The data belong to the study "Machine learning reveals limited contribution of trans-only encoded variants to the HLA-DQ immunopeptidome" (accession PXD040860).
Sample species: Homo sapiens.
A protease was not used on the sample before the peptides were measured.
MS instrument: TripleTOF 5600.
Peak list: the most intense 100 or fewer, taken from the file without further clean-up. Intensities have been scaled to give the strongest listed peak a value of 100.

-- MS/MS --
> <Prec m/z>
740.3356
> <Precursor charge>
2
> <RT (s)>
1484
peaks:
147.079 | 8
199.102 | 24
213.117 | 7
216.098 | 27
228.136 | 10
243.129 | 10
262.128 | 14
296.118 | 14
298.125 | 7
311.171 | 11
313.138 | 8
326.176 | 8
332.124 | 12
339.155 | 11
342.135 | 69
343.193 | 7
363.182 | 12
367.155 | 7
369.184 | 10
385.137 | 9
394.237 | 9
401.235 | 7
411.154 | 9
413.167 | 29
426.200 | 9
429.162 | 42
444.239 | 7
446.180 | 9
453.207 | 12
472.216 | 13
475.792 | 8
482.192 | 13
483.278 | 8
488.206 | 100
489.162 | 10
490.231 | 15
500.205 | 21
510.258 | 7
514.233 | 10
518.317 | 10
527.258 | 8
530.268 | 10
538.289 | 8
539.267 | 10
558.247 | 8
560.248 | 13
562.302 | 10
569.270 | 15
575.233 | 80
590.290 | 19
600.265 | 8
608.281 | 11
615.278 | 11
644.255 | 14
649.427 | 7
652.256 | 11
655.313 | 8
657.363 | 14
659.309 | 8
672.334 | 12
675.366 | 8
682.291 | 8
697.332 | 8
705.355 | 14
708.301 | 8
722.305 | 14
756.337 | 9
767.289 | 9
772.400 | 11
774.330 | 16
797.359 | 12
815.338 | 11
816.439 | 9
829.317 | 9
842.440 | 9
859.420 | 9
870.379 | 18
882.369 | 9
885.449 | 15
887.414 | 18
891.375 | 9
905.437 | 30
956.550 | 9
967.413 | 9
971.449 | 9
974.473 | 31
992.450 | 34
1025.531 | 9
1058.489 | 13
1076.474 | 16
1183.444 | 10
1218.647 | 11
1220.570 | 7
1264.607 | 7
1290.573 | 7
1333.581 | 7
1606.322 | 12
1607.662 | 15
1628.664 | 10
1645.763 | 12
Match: SQLNFDSISPEDAG
Estimated confidence: fairly confident
Alternative assignments: nothing close
Modified residues: none; Formula: C62H94N16O26; Mass error: +2.8 ppm; Share of listed intensity explained: 35%; Backbone bonds with an ion: 5 of 13; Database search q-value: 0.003; Organism: Homo sapiens; Residues the ladder does not order: S1-Q2, L3-F5, D6-I8, P10-D12, A13-G14
Fragment annotation: 147.079: y2, 488.206: y5, 575.233: y6, 216.098: b2, 590.290: b5, 905.437: b8, 992.450: b9, 1333.581: b12, 311.171: b3-18, 426.200: b4-17, 774.330: b7-18, 887.414: b8-18, 974.473: b9-18, 562.302: a5, 413.167: int. PEDA, 429.162: int. SPED, 490.231: int. LNFD